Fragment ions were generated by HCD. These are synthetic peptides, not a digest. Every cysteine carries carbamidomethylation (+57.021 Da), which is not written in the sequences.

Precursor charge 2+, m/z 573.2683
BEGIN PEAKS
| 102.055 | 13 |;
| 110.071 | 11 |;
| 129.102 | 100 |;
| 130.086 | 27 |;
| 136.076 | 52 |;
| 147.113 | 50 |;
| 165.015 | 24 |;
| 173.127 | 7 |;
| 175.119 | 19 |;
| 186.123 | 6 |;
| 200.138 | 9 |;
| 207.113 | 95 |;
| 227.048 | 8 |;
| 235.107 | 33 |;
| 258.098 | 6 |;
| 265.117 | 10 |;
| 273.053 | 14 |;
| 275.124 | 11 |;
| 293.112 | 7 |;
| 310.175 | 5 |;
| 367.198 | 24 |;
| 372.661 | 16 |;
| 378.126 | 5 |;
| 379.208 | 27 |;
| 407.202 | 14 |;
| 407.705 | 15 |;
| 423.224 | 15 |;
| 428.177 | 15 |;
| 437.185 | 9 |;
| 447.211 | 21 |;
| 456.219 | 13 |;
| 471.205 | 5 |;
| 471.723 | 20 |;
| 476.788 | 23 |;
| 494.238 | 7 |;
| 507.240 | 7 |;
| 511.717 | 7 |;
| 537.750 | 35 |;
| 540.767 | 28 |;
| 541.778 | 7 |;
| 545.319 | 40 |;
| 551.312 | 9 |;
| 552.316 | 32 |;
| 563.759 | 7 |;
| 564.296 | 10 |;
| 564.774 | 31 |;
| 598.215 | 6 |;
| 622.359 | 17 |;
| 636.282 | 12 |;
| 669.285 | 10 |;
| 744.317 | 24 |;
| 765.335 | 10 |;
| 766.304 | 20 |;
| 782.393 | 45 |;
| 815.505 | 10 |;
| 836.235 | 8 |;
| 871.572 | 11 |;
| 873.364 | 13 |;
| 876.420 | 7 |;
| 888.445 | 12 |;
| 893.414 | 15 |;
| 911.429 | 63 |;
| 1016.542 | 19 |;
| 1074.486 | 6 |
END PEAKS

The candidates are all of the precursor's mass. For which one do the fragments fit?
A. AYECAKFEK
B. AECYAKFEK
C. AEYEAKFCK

A; AYECAKFEK. The matched b and y ions number 10 for A, 6 for B and 4 for C.

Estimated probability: 0.99
Peak identities:
ion	m/z
immonium E	102.06
y1-18	129.10
y1-17	130.09
immonium Y	136.08
y1	147.11
a2	207.11
b2	235.11
y3	423.22
y7-18^2	447.21
y7^2	456.22
int CAKF	507.24
y8^2	537.75
y4	551.31
y5	622.36
y6	782.39
y7-18	893.41
y7	911.43
y8	1074.49